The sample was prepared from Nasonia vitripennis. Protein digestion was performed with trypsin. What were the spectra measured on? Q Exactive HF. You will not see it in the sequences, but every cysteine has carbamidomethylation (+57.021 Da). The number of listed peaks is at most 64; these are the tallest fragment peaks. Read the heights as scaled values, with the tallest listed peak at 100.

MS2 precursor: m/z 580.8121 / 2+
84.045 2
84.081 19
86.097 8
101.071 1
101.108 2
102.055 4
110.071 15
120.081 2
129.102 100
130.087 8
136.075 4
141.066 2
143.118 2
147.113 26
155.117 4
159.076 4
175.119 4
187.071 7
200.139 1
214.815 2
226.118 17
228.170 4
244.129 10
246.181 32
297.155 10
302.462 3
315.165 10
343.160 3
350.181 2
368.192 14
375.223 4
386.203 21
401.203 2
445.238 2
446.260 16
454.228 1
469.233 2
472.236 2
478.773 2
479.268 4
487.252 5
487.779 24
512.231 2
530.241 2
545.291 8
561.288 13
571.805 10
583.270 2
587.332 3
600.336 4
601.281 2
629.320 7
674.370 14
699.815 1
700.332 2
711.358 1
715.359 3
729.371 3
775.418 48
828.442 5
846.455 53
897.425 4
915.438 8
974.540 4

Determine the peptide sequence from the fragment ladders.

The 2+ precursor at m/z 580.8121 corresponds to a neutral mass of 1159.610 Da.

y ladder, starting at 19.018 for water plus a proton, read from the C-terminus:
y1 147.113: +128.095 = K
y2 246.181: +99.068 = V
y3 375.223: +129.042 = E
y4 446.260: +71.037 = A
y5 561.288: +115.028 = D
y6 674.370: +113.082 = L/I
y7 775.418: +101.048 = T
y8 846.455: +71.037 = A
Gap between the last y ion and the whole peptide (MH+): 314.16 = a mass that would fit K + W

Start at 1.007 (a proton) and follow the b series from the N-terminus:
b ion 187.071: +186.064 = a mass that would fit W, or A + D, or E + G
b ion 315.165: +128.094 = K
b ion 386.203: +71.038 = A
b ion 487.252: +101.049 = T
b ion 600.336: +113.084 = L/I
b ion 715.359: +115.023 = D
b ion 915.438: +200.079 = a mass that would fit A + E
From: last b ion; to: whole peptide (MH+ - H2O); difference: 227.17 = a mass that would fit K + V

Putting the steps together: <186.064>KATLDAEVK. This is not a full sequence. Each L may be isoleucine.

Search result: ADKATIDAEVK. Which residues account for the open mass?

186.064 = AD (calculated 186.064)
Whole peptide: calculated 1159.608 Da, measured 1159.610.

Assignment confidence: 99%
Labelled peaks: Imm-E-H2O 84.045, Imm-K-NH3 84.081, Imm-L/I 86.097, Imm-K 101.108, Imm-E 102.055, y(1)-H2O 129.102, y(1)-NH3 130.087, y(1) 147.113, a(2) 159.076, b(2) 187.071, int KA 200.139, y(2)-H2O 228.170, b(5)^2 244.129, y(2) 246.181, b(3)-H2O 297.155, b(3) 315.165, b(4)-H2O 368.192, y(3) 375.223, b(4) 386.203, int ATID 401.203, y(4) 446.260, y(9)-H2O^2 478.773, y(9)-NH3^2 479.268, b(5) 487.252, y(9)^2 487.779, y(10)^2 545.291, y(5) 561.288, parent-H2O^2 571.805, b(6) 600.336, y(6) 674.370, b(7) 715.359, y(7) 775.418, y(8)-H2O 828.442, y(8) 846.455, b(9)-H2O 897.425, b(9) 915.438